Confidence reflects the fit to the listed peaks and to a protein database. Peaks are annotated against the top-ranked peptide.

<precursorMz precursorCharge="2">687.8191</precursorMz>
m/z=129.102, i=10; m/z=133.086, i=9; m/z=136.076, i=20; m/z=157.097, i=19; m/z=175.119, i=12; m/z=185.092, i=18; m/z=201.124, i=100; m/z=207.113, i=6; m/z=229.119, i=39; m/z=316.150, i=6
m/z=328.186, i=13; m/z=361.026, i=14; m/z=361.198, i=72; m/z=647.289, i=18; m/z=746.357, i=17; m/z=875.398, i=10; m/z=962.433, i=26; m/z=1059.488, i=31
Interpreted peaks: y(1) at 175.119; y(2) at 361.198; y(5) at 647.289; y(6) at 746.357; y(7) at 875.398; y(8) at 962.433; y(9) at 1059.488; b(2) at 229.119; b(3) at 316.150; a(2) at 201.124; int(SP-CO) at 157.097; int(SP) at 185.092
Call: DISPSEVNGDWR
Conf.: high
PTMs: none; Formula: C58H87N17O22; Bonds covered: 8 of 11; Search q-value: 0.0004; Protein match: Odorant-binding protein (Obp1f, P08937); Location: 22-33; Species: Rattus norvegicus; Neutral mass: 1373.624 Da; Peptide ends: one end was not made by the enzyme; Residues whose order the peaks leave open: D1-I2, N8-D10

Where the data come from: Sample source (organism): Rattus norvegicus. Sample conditions: method: nanoLC-MS/MS, data-dependent acquisition, label-free. Proteolysis: trypsin.